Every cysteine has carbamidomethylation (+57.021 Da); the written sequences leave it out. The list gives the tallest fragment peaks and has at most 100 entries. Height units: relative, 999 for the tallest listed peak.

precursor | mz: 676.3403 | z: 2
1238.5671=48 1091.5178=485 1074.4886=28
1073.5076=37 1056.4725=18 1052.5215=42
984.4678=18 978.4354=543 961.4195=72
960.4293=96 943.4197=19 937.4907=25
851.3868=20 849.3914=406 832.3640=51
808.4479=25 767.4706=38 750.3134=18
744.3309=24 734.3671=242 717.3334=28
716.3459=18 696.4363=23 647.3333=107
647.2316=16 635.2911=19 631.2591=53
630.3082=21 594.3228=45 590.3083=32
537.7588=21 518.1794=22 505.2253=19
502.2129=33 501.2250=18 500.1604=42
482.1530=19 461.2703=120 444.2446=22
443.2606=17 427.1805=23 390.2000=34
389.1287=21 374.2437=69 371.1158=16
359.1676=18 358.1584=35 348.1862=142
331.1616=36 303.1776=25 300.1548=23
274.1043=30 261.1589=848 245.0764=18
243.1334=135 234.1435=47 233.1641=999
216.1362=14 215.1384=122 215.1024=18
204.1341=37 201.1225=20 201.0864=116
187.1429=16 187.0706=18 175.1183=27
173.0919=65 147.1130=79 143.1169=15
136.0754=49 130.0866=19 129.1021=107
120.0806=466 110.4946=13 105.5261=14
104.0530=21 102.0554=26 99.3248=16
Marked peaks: y1 at 147.11; y2 at 234.14; y3 at 348.19; y4 at 461.27; y5 at 590.31; y6 at 647.33; y7 at 734.37; y8 at 849.39; y9 at 978.44; y10 at 1091.52; b2 at 261.16; b3 at 374.24; y1-H2O at 129.10; y1-NH3 at 130.09; y2-H2O at 216.14; y3-NH3 at 331.16; y4-H2O at 443.26; y4-NH3 at 444.24; y6-NH3 at 630.31; y7-NH3 at 717.33; y8-NH3 at 832.36; y9-H2O at 960.43; y10-H2O at 1073.51; y10-NH3 at 1074.49; a2 at 233.16; GE internal at 187.07; IE-CO internal at 215.14; IE internal at 243.13; ED internal at 245.08; SGE internal at 274.10; IED internal at 358.16; EDSG internal at 389.13; FIE internal at 390.20; FIED internal at 505.23; immonium E at 102.06; immonium F at 120.08
Peptide call: LFIEDSGELNSK [0.99]
PTMs: none; Calculated mass: 1350.6667 Da; Matched intensity: 82%; Bonds covered: 10 of 11; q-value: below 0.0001; Protein match: Leucine--tRNA ligase (leuS, A0ABM5M0D6); Location: 633-644; Species: Bacillus atrophaeus; Order not fixed by the main ion series: L1-F2
Likely also present: AEVDETIFQTAK (2+), giving b2 at 201.09; b3 at 300.15; y5 at 594.32; y7 at 808.45; y8 at 937.49; y9 at 1052.52

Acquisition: Organism of origin: Bacillus atrophaeus ATCC 9372. The sample: strain: ATCC 9372; material: spores; extract: SDS-PAGE single band, trypsin digest. Digestion was done with trypsin. Spectrometer: Q Exactive HF.